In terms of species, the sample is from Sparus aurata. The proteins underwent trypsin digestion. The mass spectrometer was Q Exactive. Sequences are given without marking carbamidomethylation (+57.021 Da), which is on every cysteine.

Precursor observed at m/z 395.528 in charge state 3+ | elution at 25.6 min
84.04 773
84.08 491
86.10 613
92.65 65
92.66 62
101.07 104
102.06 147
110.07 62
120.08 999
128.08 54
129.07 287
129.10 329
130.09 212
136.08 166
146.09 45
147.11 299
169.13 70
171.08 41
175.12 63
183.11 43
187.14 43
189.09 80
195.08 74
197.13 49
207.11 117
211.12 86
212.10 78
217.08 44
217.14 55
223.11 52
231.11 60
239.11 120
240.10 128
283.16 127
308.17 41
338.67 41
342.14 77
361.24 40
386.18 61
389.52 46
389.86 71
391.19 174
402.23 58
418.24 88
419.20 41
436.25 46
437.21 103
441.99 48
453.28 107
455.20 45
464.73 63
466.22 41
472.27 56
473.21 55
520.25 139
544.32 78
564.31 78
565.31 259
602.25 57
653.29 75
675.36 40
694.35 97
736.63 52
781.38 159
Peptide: QQFSEFRDK
Assignment confidence: very strong
PTMs: none | Chemical formula: C52H77N15O17 | Monoisotopic mass: 1183.5622 Da | Matched intensity: 60% | Protein: Calumenin a (CALU, A0A671UDV4) | Protein positions: 235-243 | Protein's organism: Sparus aurata | Measured neutral mass: 1183.562 Da | Residues the ladder does not order: R7-D8
Peak annotations:
m/z 120.08: immonium F
m/z 84.04: immonium E-H2O
m/z 84.08: immonium K-NH3
m/z 129.10: y1-H2O
m/z 147.11: y1
m/z 565.31: y4
m/z 130.09: y1-NH3
m/z 391.19: y6++
m/z 781.38: y6
m/z 102.06: immonium E
m/z 520.25: y8-NH3++
m/z 240.10: b2-NH3
m/z 283.16: y4++
m/z 239.11: b2-H2O
m/z 101.07: a1
m/z 694.35: y5
m/z 418.24: y3
m/z 464.73: y7++
m/z 386.18: b3-H2O
m/z 602.25: b5-H2O
m/z 473.21: b4-H2O
m/z 389.52: precursor-H2O+++
m/z 419.20: internal-FRD
m/z 338.67: y5-H2O++